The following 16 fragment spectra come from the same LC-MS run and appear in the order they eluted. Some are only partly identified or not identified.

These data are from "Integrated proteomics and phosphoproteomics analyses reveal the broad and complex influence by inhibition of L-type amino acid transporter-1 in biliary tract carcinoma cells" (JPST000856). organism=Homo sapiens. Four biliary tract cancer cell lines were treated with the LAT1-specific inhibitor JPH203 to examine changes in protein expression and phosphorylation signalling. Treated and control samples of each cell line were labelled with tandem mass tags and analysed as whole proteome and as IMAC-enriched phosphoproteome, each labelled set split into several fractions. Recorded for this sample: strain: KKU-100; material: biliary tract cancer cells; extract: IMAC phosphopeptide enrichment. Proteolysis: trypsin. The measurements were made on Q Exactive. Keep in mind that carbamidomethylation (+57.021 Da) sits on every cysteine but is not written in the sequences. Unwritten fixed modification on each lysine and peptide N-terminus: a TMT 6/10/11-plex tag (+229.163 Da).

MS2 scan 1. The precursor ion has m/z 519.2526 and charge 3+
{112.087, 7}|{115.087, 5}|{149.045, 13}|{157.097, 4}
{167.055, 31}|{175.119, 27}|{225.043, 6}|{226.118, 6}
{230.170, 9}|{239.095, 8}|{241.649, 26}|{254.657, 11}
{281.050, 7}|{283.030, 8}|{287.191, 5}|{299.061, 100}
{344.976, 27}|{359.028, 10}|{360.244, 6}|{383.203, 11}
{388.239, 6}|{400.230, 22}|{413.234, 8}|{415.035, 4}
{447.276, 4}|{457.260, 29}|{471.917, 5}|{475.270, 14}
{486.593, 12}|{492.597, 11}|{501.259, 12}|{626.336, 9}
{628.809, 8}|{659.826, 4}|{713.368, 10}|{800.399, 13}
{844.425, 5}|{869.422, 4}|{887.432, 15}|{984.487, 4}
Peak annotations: Imm-R-NH3 = 112.09; y1 = 175.12; cleaved tag = 230.17; b1 = 287.19; a2 = 360.24; y3-NH3 = 383.20; b2 = 388.24; y3 = 400.23; b3-H3PO4 = 457.26; p-H3PO4+++ = 486.59; y9++ = 501.26; y5-NH3 = 626.34; y6-NH3 = 713.37; y7-NH3 = 800.40; y8-NH3 = 887.43; y9-NH3 = 984.49
Top hit: GTS[Phospho]PSSSSRPQR (confidence 90%)
Precursor mass error: +0.3 ppm
Share of listed intensity explained: 38%

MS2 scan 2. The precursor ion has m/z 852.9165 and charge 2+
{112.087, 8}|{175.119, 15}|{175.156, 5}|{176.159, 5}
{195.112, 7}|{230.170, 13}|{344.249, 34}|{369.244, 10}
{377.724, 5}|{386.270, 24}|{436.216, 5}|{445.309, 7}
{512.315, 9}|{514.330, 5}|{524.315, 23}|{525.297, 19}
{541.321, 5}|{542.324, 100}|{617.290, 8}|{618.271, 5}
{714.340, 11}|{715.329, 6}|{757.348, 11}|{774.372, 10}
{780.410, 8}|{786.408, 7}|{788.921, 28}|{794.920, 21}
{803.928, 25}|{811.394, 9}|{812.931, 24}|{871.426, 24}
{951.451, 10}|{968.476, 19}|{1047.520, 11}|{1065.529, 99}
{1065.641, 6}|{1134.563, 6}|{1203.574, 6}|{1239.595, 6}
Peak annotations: Imm-R-NH3 = 112.09; y1 = 175.12; internal PP = 195.11; cleaved tag = 230.17; b1 = 386.27; y4 = 436.22; a2 = 445.31; b3-H3PO4 = 542.32; y8-NH3 = 757.35; y8 = 774.37; p-H3PO4++ = 803.93; y9 = 871.43; y10-NH3 = 951.45; y10 = 968.48; y11-H2O = 1047.52; y11 = 1065.53
Top hit: RSS[Phospho]PPPPPSGSSSR (confidence 98%)
Precursor mass error: -0.6 ppm
Share of listed intensity explained: 59%

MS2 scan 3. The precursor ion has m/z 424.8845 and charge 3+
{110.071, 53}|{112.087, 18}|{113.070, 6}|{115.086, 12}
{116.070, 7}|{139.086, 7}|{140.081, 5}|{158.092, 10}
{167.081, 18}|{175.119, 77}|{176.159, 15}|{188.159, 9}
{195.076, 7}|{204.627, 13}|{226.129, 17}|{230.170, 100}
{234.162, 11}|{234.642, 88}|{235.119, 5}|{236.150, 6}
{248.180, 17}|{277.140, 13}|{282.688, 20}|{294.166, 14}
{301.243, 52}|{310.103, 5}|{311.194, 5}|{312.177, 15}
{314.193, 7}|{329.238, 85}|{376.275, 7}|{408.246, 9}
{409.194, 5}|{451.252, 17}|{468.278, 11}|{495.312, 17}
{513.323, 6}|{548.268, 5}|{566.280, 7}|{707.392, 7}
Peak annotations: Imm-H = 110.07; Imm-R-NH3 = 112.09; y1-NH3 = 158.09; y1 = 175.12; y3-NH3++ = 226.13; cleaved tag = 230.17; y3++ = 234.64; internal HR = 294.17; a1 = 301.24; y2-NH3 = 314.19; b1 = 329.24; internal DHR = 409.19; y3-NH3 = 451.25; y3 = 468.28; b3-H3PO4 = 495.31; y4-NH3 = 566.28; b5-H3PO4 = 707.39
Top hit: VPS[Phospho]PDHRR (confidence 98%)
Precursor mass error: -1.7 ppm
Share of listed intensity explained: 72%

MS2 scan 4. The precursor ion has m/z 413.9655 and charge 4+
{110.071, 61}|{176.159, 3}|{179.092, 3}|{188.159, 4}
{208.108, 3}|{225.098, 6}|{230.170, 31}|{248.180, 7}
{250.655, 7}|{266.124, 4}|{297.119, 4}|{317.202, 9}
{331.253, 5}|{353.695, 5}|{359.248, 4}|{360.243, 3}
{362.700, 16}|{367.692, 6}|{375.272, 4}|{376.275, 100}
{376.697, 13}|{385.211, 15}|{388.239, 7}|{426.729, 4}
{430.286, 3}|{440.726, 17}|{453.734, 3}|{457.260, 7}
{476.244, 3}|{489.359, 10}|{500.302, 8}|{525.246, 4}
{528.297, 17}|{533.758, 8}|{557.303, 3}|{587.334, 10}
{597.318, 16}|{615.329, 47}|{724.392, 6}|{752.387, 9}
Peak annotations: Imm-H = 110.07; internal SH = 225.10; cleaved tag = 230.17; internal HQ = 266.12; b1 = 317.20; y1-NH3 = 359.25; a2 = 360.24; y1 = 376.28; b6-H3PO4++ = 376.70; b2 = 388.24; b7-H3PO4++ = 440.73; b3-H3PO4 = 457.26; b8-H3PO4++ = 476.24; y2 = 489.36; b4-H3PO4 = 528.30; b9-H3PO4++ = 533.76; b5-H3PO4 = 615.33; b6-H3PO4 = 752.39
Top hit: SAS[Phospho]ASHQADIK (confidence 90%); SASAS[Phospho]HQADIK (confidence 10%)
Localization is not certain.
Precursor mass error: -0.5 ppm
Share of listed intensity explained: 72%

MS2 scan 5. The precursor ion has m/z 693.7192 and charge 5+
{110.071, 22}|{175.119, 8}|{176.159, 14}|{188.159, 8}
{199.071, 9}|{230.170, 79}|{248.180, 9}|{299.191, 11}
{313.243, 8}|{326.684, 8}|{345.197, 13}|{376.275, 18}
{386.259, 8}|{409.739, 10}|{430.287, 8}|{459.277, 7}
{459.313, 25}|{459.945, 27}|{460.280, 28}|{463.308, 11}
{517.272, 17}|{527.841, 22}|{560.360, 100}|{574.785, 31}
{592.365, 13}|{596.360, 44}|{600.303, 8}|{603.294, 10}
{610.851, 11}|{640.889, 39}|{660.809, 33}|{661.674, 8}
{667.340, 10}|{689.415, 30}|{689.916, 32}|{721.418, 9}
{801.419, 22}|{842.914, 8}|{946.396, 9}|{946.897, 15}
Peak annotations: Imm-H = 110.07; cleaved tag = 230.17; b1 = 345.20; y1 = 376.28; y4++ = 459.31; y8+++ = 459.95; y8+++ M+1 = 460.28; y2 = 463.31; b8-H3PO4++ = 517.27; y5++ = 527.84; y3 = 560.36; b9-H3PO4++ = 574.79; y6++ = 592.37; b10-H3PO4++ = 603.29; y7++ = 640.89; b11-H3PO4++ = 660.81; y8++ = 689.42; y8++ M+1 = 689.92; internal PEHK = 721.42
Top hit: DRPHAS[Phospho]GTDGDES[Phospho]EEDPPEHKPSK (confidence 55%); DRPHASGT[Phospho]DGDES[Phospho]EEDPPEHKPSK (confidence 45%)
Localization is not certain.

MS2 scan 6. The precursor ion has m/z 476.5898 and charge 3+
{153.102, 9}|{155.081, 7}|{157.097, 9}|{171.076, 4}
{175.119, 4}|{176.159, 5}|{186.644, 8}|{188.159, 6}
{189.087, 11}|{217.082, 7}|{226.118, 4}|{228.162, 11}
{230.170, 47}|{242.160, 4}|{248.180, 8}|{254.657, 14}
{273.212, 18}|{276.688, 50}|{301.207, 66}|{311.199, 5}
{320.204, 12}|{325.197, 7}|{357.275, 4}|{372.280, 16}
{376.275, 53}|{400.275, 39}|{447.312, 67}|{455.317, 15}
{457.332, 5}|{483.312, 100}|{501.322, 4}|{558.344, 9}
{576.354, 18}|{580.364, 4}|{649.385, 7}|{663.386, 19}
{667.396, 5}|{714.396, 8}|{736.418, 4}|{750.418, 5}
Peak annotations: internal SE-CO = 189.09; internal SE = 217.08; cleaved tag = 230.17; a1 = 273.21; b1 = 301.21; a2 = 372.28; y1 = 376.28; b2 = 400.28; y2 = 447.31; b3-H3PO4 = 483.31; y3-H2O = 558.34; y3 = 576.35; b4-H3PO4 = 580.36; y4 = 663.39; b5-H3PO4 = 667.40; y5 = 750.42
Top hit: AVT[Phospho]PSSEAK (confidence 95%)
Precursor mass error: +0.1 ppm
Share of listed intensity explained: 69%

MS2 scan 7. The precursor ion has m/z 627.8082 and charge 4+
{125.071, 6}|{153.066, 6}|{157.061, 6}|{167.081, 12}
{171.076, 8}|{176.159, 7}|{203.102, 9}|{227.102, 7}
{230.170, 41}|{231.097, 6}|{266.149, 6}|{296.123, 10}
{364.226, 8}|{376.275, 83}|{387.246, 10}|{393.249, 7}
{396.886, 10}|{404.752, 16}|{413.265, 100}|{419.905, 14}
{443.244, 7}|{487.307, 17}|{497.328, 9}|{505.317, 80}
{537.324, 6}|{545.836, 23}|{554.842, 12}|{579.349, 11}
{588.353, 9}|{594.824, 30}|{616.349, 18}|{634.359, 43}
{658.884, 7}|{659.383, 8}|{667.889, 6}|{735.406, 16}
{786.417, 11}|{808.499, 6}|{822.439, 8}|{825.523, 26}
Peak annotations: internal TE-CO = 203.10; internal PE = 227.10; cleaved tag = 230.17; internal TE = 231.10; y1 = 376.28; b5-H3PO4++ = 413.27; y2-H2O = 487.31; y2 = 505.32; b8-H3PO4++ = 554.84; b8-H2O++ = 594.82; y3-H2O = 616.35; y3 = 634.36; b10-H3PO4++ = 667.89; y4 = 735.41; y5 = 822.44; b5-H3PO4 = 825.52
Top hit: RSRLT[Phospho]PVSPESS[Phospho]STEEK (confidence 30%); RSRLT[Phospho]PVSPES[Phospho]SSTEEK (confidence 25%); RSRLT[Phospho]PVS[Phospho]PESSSTEEK (confidence 20%); RSRLT[Phospho]PVSPESSS[Phospho]TEEK (confidence 5%)
Localization is not certain.

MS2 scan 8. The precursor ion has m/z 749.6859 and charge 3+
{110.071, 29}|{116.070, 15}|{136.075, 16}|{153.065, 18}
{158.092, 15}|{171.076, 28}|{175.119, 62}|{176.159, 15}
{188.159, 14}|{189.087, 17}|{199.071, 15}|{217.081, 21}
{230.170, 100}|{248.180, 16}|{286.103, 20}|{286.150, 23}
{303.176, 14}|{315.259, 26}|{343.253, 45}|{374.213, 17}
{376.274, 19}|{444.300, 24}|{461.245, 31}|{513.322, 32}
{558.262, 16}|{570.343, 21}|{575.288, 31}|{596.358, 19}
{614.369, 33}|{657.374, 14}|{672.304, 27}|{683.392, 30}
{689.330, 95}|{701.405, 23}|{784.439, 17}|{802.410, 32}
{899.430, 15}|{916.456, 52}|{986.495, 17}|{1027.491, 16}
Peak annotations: y1-NH3 = 158.09; internal TS-H2O = 171.08; y1 = 175.12; internal TS = 189.09; internal DT-H2O = 199.07; internal DT = 217.08; cleaved tag = 230.17; y2-NH3 = 286.15; y2 = 303.18; a1 = 315.26; b1 = 343.25; y3 = 374.21; b2 = 444.30; y4 = 461.25; b3-H3PO4 = 513.32; y5-NH3 = 558.26; y5 = 575.29; b4-H3PO4 = 614.37; y6-NH3 = 672.30; y6 = 689.33; b5-H3PO4 = 701.41; y7 = 802.41; y8-NH3 = 899.43; y8 = 916.46; y9-NH3 = 1027.49
Top hit: LTS[Phospho]TSTSDTQNINNSAQR (confidence 35%); LTSTS[Phospho]TSDTQNINNSAQR (confidence 20%); LTST[Phospho]STSDTQNINNSAQR (confidence 15%); LTSTSTS[Phospho]DTQNINNSAQR (confidence 15%)
Localization is not certain.

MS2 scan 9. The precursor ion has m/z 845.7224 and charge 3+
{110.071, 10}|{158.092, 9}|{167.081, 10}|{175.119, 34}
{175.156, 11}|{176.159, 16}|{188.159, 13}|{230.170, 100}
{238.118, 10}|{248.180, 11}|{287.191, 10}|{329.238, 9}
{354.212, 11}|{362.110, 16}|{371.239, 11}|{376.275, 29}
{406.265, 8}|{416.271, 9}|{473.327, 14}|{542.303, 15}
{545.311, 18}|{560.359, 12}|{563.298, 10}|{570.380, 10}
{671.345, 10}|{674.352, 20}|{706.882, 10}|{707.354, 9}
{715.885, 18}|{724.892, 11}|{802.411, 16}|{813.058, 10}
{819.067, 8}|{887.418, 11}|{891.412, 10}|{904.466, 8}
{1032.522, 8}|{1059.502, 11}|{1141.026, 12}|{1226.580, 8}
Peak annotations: y1-NH3 = 158.09; y1 = 175.12; cleaved tag = 230.17; b1 = 287.19; y3-NH3 = 354.21; y3 = 371.24; a2 = 406.27; y5 = 542.30; b3 = 563.30; y6 = 671.35; b5 = 707.35; p-H3PO4+++ = 813.06; y8 = 887.42
Top hit: GFEGSCS[Phospho]QKESEEGNPVR (confidence 80%)

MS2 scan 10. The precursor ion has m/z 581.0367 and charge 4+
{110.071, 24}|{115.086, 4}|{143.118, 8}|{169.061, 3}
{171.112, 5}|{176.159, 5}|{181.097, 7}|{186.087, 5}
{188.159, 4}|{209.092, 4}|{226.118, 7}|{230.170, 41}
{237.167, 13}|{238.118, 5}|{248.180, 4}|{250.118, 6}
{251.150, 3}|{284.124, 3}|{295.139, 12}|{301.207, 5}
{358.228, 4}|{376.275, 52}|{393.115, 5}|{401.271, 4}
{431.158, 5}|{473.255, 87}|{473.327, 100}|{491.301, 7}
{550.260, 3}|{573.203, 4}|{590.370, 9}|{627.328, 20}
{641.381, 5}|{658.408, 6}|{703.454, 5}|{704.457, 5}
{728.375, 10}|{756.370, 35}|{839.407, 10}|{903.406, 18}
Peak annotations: internal GL-CO = 143.12; internal GL = 171.11; internal GQ = 186.09; internal PQ = 226.12; cleaved tag = 230.17; y2++ = 237.17; internal PGE = 284.12; b1 = 301.21; b2 = 358.23; y1 = 376.28; internal PQS[Phospho] = 393.12; internal PGEM[Oxidation] = 431.16; b3 = 473.26; y2 = 473.33; b5 = 627.33; y4-NH3 = 641.38; y4 = 658.41; a6 = 728.38; b6 = 756.37; b7-CH4SO = 839.41; b7 = 903.41
Top hit: AGDPGEM[Oxidation]PQS[Phospho]PTGLGQPK (confidence 85%); AGDPGEM[Oxidation]PQSPT[Phospho]GLGQPK (confidence 10%)
Localization is not certain.
Precursor mass error: +0.0 ppm
Share of listed intensity explained: 79%

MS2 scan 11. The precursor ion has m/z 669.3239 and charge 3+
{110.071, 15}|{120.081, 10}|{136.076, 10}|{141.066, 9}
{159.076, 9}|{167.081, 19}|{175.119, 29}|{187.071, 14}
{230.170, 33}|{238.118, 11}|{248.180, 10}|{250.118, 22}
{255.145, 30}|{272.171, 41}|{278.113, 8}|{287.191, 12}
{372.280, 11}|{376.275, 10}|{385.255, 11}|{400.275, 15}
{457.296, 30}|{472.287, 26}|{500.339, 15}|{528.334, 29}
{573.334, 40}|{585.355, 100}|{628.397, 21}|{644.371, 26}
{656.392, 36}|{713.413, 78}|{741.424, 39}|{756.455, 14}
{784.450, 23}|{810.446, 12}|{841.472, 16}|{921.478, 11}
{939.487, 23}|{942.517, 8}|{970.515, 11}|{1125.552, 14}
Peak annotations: Imm-H = 110.07; Imm-Y = 136.08; y1 = 175.12; cleaved tag = 230.17; a3 = 500.34; b3 = 528.33; b4 = 585.36; a5 = 628.40; b5 = 656.39
Top hit: ALNGAEPNY[Phospho]HSLPSAR (confidence 45%); ALNGAEPNYHS[Phospho]LPSAR (confidence 30%); ALNGAEPNYHSLPS[Phospho]AR (confidence 15%)
Localization is not certain.

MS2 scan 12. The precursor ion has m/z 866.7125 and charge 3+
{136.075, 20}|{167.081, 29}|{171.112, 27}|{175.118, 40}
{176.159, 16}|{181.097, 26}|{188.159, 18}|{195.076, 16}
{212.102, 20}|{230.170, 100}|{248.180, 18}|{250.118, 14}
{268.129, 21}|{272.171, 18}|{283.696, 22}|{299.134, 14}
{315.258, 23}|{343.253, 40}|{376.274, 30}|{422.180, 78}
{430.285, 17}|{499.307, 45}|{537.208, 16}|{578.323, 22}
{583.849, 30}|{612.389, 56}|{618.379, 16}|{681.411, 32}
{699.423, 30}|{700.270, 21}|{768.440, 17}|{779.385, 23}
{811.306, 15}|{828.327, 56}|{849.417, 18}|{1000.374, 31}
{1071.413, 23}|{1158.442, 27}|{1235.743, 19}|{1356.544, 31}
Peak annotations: Imm-Y = 136.08; y1 = 175.12; cleaved tag = 230.17; a1 = 315.26; b1 = 343.25; y3 = 422.18; b2 = 430.29; b3-H3PO4 = 499.31; y4 = 537.21; b4-H3PO4 = 612.39; b5-H3PO4 = 699.42; y5 = 700.27; b5-H2O = 779.39; y6-NH3 = 811.31; y6 = 828.33; y8 = 1000.37; y9 = 1071.41; y10 = 1158.44; y12 = 1356.54
Top hit: LSS[Phospho]LSSQTEPTSAGDQYDCSR (confidence 80%); LSSLS[Phospho]SQTEPTSAGDQYDCSR (confidence 15%)
Localization is not certain.

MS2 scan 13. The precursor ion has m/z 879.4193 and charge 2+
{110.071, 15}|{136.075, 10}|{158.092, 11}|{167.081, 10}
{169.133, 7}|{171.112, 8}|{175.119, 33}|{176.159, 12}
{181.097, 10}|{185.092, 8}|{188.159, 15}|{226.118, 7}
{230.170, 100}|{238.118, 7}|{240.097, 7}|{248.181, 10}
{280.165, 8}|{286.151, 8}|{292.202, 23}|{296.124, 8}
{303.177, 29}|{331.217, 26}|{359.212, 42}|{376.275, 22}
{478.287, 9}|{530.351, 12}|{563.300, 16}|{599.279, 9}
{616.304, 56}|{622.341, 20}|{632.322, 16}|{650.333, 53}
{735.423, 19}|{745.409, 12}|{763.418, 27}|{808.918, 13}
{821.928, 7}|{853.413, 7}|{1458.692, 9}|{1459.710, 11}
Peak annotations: y1-NH3 = 158.09; internal PS-H2O = 167.08; y1 = 175.12; internal PS = 185.09; cleaved tag = 230.17; y2-NH3 = 286.15; y2 = 303.18; a1 = 331.22; b1 = 359.21; a2 = 478.29; b3 = 563.30; y5-NH3 = 599.28; y5 = 616.30; a4 = 622.34; b4-H2O = 632.32; b4 = 650.33; a5 = 735.42; b5-H2O = 745.41; b5 = 763.42
Top hit: EFGSLPTT[Phospho]PSEQR (confidence 70%); EFGSLPT[Phospho]TPSEQR (confidence 25%)
Localization is not certain.

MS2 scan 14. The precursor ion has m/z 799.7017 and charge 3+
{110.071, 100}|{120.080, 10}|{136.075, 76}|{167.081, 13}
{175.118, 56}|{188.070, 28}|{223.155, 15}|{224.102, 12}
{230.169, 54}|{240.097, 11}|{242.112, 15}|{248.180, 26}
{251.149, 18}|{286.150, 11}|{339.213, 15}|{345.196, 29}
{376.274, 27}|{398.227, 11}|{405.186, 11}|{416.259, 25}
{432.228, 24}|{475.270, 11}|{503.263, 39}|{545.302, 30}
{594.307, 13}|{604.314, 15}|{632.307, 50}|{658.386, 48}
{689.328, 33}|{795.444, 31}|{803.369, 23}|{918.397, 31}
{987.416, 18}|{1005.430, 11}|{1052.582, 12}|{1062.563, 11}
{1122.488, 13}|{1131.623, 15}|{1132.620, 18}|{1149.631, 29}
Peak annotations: Imm-H = 110.07; Imm-Y = 136.08; y1 = 175.12; internal IH-CO = 223.16; internal PSG-H2O = 224.10; cleaved tag = 230.17; internal PSG = 242.11; internal IH = 251.15; y2-NH3 = 286.15; b1 = 345.20; y6++ = 398.23; y3 = 416.26; b2 = 432.23; a3 = 475.27; b3 = 503.26; y4 = 545.30; a4 = 604.31; b4 = 632.31; y5 = 658.39; b5 = 689.33; y6 = 795.44; b6 = 803.37; b7 = 918.40; b8-H2O = 987.42; b8 = 1005.43; y9 = 1052.58; y10-H2O = 1131.62; y10-H2O M+1 = 1132.62; y10 = 1149.63
Top hit: DSAEGNDSY[Phospho]PSGIHLELQR (confidence 60%); DSAEGNDS[Phospho]YPSGIHLELQR (confidence 35%)
Localization is not certain.

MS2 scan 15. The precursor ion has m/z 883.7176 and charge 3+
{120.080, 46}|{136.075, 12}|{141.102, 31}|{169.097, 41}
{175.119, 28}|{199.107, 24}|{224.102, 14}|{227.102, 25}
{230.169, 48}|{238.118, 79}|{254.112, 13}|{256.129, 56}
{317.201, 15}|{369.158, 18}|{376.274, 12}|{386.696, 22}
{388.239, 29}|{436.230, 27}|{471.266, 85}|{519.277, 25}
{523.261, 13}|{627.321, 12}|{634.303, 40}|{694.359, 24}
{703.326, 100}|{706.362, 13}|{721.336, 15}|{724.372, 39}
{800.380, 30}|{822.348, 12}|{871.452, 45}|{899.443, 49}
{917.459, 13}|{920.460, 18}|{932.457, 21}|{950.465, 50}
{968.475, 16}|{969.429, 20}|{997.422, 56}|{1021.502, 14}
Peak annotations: Imm-F = 120.08; internal PA-CO = 141.10; internal PA = 169.10; y1 = 175.12; internal PE-CO = 199.11; internal PE = 227.10; cleaved tag = 230.17; internal PAS-H2O = 238.12; internal PAS = 256.13; b1 = 317.20; b2 = 388.24; y5 = 471.27; b3 = 519.28; y7-H3PO4 = 627.32; b4 = 634.30; b5-H3PO4 = 703.33; y8-H3PO4 = 724.37; b6-H3PO4 = 800.38; y8 = 822.35; b7-H3PO4 = 899.44; y10-H3PO4 = 950.47; a7 = 969.43; b7 = 997.42; y11-H3PO4 = 1021.50
Top hit: SAMDS[Phospho]PVPASMFAPEPSS[Phospho]PGAAR (confidence 65%); SAMDS[Phospho]PVPASMFAPEPS[Phospho]SPGAAR (confidence 20%); SAMDSPVPAS[Phospho]MFAPEPSS[Phospho]PGAAR (confidence 10%)
Localization is not certain.

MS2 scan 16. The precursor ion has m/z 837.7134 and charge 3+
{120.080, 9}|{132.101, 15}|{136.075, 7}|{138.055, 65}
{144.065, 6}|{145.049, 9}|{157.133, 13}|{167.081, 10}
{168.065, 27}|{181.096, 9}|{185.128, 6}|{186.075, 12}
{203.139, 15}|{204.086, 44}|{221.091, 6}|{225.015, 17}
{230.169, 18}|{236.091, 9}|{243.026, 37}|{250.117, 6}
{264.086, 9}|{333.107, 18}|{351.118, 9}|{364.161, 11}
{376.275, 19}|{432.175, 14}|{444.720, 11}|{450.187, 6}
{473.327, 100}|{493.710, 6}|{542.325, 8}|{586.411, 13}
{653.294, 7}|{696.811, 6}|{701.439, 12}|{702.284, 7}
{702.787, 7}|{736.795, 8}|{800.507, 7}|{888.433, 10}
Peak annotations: y1 = 132.10; y2-H2O = 185.13; y2 = 203.14; cleaved tag = 230.17; b7-H3PO4++ = 444.72; b7++ = 493.71; b3-H2O = 542.33; b11-H3PO4++ = 653.29; b12-H3PO4++ = 696.81; b11++ = 702.28; b11++ M+1 = 702.79; b12-H2O++ = 736.80; b7-H3PO4 = 888.43
Top hit: RSSSS[Phospho]GDQSSDSLNS[Phospho]PTLLAL (confidence 20%); RSS[Phospho]SSGDQSSDSLNS[Phospho]PTLLAL (confidence 15%); RSSS[Phospho]SGDQSSDSLNS[Phospho]PTLLAL (confidence 15%); RS[Phospho]SSSGDQSSDSLNS[Phospho]PTLLAL (confidence 15%)
Localization is not certain.